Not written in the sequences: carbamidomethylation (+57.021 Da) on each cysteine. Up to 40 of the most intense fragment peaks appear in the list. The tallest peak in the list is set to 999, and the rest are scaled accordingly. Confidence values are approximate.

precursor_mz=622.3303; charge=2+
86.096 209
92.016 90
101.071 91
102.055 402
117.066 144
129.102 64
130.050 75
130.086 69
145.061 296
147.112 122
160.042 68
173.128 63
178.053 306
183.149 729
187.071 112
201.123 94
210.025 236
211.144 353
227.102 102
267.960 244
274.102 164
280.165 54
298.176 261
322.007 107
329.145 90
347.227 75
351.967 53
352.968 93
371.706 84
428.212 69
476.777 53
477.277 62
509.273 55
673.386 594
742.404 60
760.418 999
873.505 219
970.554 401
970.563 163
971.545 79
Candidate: SGEPLSPTQTVK (0.99)
Molecular formula: C53H90N14O20
Precursor mass error: +0.4 ppm
Matched intensity: 78%
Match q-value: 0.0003
Source protein: Acrosomal protein KIAA1210 (Kiaa1210, E9Q0C6)
Protein positions: 740-751
Organism: Mus musculus
Measured neutral mass: 1242.646 Da
Order not fixed by the main ion series: S1-G2, P7-Q9, T10-V11
Peak annotations: 86.096 (immonium L/I) | 101.071 (immonium Q) | 102.055 (immonium E) | 117.066 (a2) | 129.102 (y1-H2O) | 130.086 (y1-NH3) | 145.061 (b2) | 147.112 (y1) | 173.128 (internal-LS-CO) | 183.149 (internal-PL-CO) | 187.071 (internal-GE) | 201.123 (internal-LS) | 211.144 (internal-PL) | 227.102 (internal-EP) | 274.102 (b3) | 280.165 (internal-PLS-H2O) | 298.176 (internal-PLS) | 347.227 (y3) | 371.706 (y7-H2O++) | 428.212 (internal-PTQT) | 476.777 (y9-H2O++) | 477.277 (y9-H2O++ isotope) | 673.386 (y6) | 742.404 (y7-H2O) | 760.418 (y7) | 873.505 (y8) | 970.554 (y9)

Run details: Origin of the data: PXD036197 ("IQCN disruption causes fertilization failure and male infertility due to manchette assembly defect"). Sampled organism(s): Mus musculus. Recorded for this sample: strain: C57BL/6J; material: testis; time: 8 weeks of age; extract: calmodulin immunoprecipitation eluate. The enzyme used for digestion was trypsin. Data acquired on Q Exactive HF. Peaks come from MaxQuant's processed lists, in which most multiply charged fragments are given as 1+.